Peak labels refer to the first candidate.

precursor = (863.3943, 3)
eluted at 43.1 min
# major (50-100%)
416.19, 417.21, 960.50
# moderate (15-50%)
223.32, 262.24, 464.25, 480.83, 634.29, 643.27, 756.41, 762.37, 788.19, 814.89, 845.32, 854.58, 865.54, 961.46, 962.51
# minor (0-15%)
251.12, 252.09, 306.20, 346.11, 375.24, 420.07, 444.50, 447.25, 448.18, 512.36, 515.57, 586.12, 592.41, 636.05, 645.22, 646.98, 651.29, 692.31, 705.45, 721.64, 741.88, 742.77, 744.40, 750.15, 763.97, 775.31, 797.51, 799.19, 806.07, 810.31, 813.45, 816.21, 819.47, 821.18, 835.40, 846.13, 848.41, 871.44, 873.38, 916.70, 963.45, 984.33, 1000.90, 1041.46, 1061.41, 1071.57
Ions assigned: y2 +DK = 262.24; y4 +SD = 464.25; y6 +GI = 634.29; y7 +A = 705.45; y8 +G = 762.37; y10 +PT = 960.50; y10²⁺ = 480.83; b6 = 643.27; b7 +L = 756.41; b8 +G = 813.45; b12 = 1041.46; b15²⁺ +GGD = 636.05; b18²⁺ +DNE = 814.89; y4-NH3 = 447.25; y8-H2O = 744.40; y11-H2O = 1071.57; b18-H2O²⁺ = 806.07; b19-H2O²⁺ = 854.58; a4 = 416.19; y10 M+1 = 961.46
Suggested sequence: KSDLAQLGGGGGGGDDNEPTGAGISDDK
Match probability: 0.99
Lower-ranked matches: nothing close
Mods: none
Error: -0.9 ppm
Explained intensity: 49%
Bond coverage: 11 of 27
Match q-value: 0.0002
Protein match: Deoxynucleotidyltransferase terminal-interacting protein 2 (Dnttip2, Q8R2M2)
Residues the ladder does not order: K1-Q6, G13-D15, D16-E18, P19-T20, G23-I24, S25-D26, D27-K28

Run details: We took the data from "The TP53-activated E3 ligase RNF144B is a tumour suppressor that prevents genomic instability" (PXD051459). Source organism: Mus musculus. Experimental condition: material: oncogene-expressing (E1A, HRas G12V) mouse embryonic fibroblasts; genotype: control shRNA (Renilla); medium: DMEM with 10% FBS. For digestion, trypsin was used. The spectra come from Orbitrap Eclipse, and fragmentation was by HCD. The fragment scans are low resolution (about ±0.5 m/z).